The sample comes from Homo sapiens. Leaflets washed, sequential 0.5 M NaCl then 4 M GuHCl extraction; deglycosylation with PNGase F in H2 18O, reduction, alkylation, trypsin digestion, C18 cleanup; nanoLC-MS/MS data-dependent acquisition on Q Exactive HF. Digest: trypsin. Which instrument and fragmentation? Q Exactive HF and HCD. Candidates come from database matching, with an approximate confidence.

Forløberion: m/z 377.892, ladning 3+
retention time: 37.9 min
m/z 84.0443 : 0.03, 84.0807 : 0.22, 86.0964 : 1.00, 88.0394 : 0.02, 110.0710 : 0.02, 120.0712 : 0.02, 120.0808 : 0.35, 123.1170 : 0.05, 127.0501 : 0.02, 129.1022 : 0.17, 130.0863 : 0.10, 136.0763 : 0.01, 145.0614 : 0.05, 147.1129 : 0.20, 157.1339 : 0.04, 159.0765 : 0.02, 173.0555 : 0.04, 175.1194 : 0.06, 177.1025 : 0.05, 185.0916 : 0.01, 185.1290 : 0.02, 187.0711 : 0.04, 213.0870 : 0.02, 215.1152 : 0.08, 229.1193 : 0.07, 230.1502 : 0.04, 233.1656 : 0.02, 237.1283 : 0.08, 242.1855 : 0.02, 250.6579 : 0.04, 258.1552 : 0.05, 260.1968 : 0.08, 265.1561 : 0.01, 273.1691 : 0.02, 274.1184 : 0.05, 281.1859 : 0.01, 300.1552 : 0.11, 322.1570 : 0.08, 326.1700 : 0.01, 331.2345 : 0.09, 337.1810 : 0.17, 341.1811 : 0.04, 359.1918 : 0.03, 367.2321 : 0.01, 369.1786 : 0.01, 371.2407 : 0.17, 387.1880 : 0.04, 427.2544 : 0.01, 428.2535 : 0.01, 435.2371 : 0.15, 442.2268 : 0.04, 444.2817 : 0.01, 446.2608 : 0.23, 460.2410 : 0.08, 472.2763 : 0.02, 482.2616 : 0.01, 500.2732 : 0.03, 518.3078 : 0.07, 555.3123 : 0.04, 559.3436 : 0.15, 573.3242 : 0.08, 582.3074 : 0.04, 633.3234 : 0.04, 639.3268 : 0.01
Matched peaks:
84.0443: imm(E-H2O)
84.0807: imm(K-NH3)
86.0964: imm(L/I)
88.0394: imm(D)
129.1022: y1-H2O
130.0863: y1-NH3
147.1129: y1
157.1339: int(AI-CO)
159.0765: int(DA-CO)
185.1290: int(AI)
187.0711: int(DA)
229.1193: int(LD)
230.1502: b2
242.1855: y2-H2O
260.1968: y2
300.1552: int(LDA)
331.2345: y3
341.1811: b3-H2O
359.1918: b3
428.2535: y4-H2O
442.2268: b4-H2O
446.2608: y4
460.2410: b4
472.2763: int(KETL)
555.3123: b5-H2O
559.3436: y5
573.3242: b5
Suggested sequence: TKETLLDAIK, probability 0.99
PTMs: none
Formula: C50H90N12O17
Theoretical neutral mass: 1130.6547 Da
Share of listed intensity explained: 61%
Protein's organism: Homo sapiens
Order not fixed by the main ion series: T1-K2